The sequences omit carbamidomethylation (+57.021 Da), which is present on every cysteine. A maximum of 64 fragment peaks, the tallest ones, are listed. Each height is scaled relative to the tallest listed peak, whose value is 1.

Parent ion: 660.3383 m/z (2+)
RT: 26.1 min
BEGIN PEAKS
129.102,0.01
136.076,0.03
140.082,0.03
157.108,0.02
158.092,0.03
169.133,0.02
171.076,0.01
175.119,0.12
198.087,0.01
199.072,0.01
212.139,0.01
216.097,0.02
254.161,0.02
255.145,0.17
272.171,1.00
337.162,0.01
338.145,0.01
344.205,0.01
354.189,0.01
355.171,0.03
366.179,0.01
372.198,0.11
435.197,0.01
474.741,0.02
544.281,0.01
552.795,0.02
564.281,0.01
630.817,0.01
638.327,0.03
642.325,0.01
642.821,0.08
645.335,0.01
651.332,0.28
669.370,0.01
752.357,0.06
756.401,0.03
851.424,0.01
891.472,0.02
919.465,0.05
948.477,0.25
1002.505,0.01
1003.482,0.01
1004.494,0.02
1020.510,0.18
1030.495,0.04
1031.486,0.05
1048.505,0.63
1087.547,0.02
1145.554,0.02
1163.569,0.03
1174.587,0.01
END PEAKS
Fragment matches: 136.08: immonium Y, 157.11: y1-H2O, 158.09: y1-NH3, 175.12: y1, 198.09: b2-H2O, 199.07: b2-NH3, 216.10: b2, 254.16: y2-H2O, 255.15: y2-NH3, 272.17: y2, 344.21: a3, 354.19: b3-H2O, 355.17: b3-NH3, 372.20: b3, 474.74: y8++, 544.28: y9-NH3++, 552.80: y9++, 564.28: y4, 651.33: prec-H2O++, 669.37: b6, 752.36: y6, 756.40: b7, 851.42: y7, 891.47: a8, 919.47: b8, 948.48: y8, 1020.51: a9, 1030.50: b9-H2O, 1031.49: b9-NH3, 1048.51: b9, 1087.55: y9-NH3, 1145.55: b10, 1174.59: y10-NH3
Best hit: QSRPVTSYEPR
Chance of being right: 99%
Other candidates: none in contention
PTMs: none; Chemical formula: C56H90N18O19; Theoretical neutral mass: 1318.6630 Da; Error: -0.7 ppm; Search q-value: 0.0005; Taxon: Dicentrarchus labrax; Neutral mass: 1318.662 Da

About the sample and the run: The sample was prepared from Dicentrarchus labrax. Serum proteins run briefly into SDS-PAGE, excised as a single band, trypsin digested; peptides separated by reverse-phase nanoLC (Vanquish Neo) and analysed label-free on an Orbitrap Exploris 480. Conditions of this sample: material: blood serum. Protein digestion was performed with trypsin. Spectra from Orbitrap Exploris 480.